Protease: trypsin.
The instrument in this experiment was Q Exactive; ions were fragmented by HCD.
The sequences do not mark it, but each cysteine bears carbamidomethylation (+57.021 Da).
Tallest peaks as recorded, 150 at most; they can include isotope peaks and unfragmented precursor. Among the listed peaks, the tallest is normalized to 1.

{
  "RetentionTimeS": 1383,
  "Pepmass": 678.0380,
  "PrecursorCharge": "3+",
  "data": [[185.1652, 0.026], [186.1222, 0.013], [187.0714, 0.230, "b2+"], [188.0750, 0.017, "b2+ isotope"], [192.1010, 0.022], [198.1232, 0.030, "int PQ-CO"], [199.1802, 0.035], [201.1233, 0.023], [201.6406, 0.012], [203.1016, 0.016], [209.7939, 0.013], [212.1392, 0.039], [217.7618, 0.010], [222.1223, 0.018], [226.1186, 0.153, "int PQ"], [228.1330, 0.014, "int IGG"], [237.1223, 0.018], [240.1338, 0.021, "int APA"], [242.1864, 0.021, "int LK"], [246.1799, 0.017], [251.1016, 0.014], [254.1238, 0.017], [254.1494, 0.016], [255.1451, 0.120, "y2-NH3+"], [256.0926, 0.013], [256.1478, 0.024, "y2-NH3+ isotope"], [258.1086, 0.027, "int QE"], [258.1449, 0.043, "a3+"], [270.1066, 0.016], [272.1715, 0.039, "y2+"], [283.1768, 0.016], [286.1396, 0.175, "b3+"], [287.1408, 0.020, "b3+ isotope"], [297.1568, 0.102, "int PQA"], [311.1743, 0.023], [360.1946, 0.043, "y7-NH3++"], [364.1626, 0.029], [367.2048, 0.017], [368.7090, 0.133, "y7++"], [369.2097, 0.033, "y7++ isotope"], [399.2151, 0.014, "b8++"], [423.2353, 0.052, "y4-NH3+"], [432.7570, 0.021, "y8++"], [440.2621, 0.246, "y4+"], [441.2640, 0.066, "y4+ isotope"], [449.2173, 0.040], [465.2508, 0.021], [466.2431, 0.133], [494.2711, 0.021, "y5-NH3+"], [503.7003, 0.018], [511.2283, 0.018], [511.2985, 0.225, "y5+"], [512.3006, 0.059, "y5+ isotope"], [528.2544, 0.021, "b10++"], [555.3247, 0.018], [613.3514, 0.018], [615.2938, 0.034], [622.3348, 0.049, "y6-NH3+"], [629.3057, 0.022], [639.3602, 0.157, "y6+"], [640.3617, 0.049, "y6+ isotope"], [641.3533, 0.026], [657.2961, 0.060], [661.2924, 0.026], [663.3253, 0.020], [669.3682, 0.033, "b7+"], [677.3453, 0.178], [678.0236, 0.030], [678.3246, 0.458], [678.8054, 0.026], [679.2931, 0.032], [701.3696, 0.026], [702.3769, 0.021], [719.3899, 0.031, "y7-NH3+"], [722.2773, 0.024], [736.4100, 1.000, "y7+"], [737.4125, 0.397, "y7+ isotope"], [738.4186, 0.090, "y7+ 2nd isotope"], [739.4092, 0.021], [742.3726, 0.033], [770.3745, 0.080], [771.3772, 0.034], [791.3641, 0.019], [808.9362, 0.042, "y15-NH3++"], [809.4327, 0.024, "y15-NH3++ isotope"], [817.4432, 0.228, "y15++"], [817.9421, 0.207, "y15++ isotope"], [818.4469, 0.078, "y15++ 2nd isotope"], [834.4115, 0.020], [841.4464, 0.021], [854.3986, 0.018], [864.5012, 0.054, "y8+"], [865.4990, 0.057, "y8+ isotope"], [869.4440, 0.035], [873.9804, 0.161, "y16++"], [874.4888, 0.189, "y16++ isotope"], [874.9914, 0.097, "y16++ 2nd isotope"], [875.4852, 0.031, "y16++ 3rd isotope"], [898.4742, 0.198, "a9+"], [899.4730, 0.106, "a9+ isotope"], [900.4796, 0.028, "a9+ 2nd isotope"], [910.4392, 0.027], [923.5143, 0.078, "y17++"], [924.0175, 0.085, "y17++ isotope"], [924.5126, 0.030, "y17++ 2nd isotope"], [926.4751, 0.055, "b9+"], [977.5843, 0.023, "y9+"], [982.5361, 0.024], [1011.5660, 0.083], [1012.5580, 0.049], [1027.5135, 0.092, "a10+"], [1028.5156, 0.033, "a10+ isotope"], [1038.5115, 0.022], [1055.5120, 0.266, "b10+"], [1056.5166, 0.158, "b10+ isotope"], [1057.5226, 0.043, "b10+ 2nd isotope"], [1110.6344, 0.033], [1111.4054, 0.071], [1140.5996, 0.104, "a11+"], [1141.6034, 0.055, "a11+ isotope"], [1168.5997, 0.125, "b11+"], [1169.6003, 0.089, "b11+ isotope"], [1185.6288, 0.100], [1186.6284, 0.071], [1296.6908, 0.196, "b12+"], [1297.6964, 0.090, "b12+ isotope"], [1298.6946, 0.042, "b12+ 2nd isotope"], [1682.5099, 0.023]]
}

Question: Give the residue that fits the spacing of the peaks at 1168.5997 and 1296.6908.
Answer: Measured gap 128.0911 versus residue mass 128.0950: a match to lysine (K).

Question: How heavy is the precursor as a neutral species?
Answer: (m/z − 1.00728) × 3 = 2031.092 Da.

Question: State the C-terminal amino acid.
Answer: Arginine, written R.

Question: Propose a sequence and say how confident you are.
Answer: GEVIGGRQEELKPQAPAPR
Confidence in the match: near certain, 99%

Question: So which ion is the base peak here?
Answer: m/z: 736.4100 | Ion: y7+ | Description: the last 7 residues (PQAPAPR), charge 1+

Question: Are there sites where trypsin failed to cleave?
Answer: The count is 1, after R7.